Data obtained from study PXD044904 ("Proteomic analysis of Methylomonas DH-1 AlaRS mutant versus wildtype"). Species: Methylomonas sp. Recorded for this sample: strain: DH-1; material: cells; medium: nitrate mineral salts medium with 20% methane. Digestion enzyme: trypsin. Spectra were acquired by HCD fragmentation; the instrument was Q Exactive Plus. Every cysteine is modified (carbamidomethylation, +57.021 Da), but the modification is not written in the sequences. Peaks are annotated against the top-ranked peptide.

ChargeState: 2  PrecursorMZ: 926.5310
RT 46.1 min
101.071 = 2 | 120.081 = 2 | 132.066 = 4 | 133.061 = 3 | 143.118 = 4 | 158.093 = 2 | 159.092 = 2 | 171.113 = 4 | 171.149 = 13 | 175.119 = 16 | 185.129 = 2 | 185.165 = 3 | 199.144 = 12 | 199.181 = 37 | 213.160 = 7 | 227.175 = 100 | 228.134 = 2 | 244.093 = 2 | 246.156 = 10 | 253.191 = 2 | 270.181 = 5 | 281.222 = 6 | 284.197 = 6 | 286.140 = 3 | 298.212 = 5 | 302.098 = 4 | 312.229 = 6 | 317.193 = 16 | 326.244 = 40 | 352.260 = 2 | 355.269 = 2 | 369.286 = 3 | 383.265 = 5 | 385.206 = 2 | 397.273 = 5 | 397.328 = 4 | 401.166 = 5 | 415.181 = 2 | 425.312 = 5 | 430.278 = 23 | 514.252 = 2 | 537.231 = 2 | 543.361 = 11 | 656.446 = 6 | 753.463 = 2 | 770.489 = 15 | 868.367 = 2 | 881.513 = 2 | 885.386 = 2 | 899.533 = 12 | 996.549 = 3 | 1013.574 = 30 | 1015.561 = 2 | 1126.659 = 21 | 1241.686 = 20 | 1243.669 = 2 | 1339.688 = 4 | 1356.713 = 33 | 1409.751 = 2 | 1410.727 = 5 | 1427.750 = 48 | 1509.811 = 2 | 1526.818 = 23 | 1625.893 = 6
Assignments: 175.119 [y1], 246.156 [y2], 317.193 [y3], 430.278 [y4], 543.361 [y5], 656.446 [y6], 770.489 [y7], 899.533 [y8], 1013.574 [y9], 1126.659 [y10], 1241.686 [y11], 1356.713 [y12], 1427.750 [y13], 1526.818 [y14], 1625.893 [y15], 227.175 [b2], 326.244 [b3], 425.312 [b4], 158.093 [y1-NH3], 753.463 [y7-NH3], 881.513 [y8-H2O], 996.549 [y9-NH3], 1339.688 [y12-NH3], 1409.751 [y13-H2O], 1410.727 [y13-NH3], 199.181 [a2], 143.118 [int. VA-CO], 171.113 [int. VA], 171.149 [int. VV-CO], 185.129 [int. LA], 185.165 [int. LV-CO], 199.144 [int. VV], 213.160 [int. LV], 228.134 [int. LN], 244.093 [int. NE], 270.181 [int. VVA], 286.140 [int. VAD], 298.212 [int. ILA], 302.098 [int. ADD], 312.229 [int. LVV], 383.265 [int. LVVA], 385.206 [int. VVAD], 401.166 [int. VADD], 415.181 [int. ADDL]
Peptide matches: {"LLVVADDLNENLILAAR": "99%"}
Molecular formula: C82H142N22O26
Theoretical neutral mass: 1851.0466 Da
Bond coverage: 15 of 16
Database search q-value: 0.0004
Precursor neutral mass: 1851.047 Da
Order taken from the database: none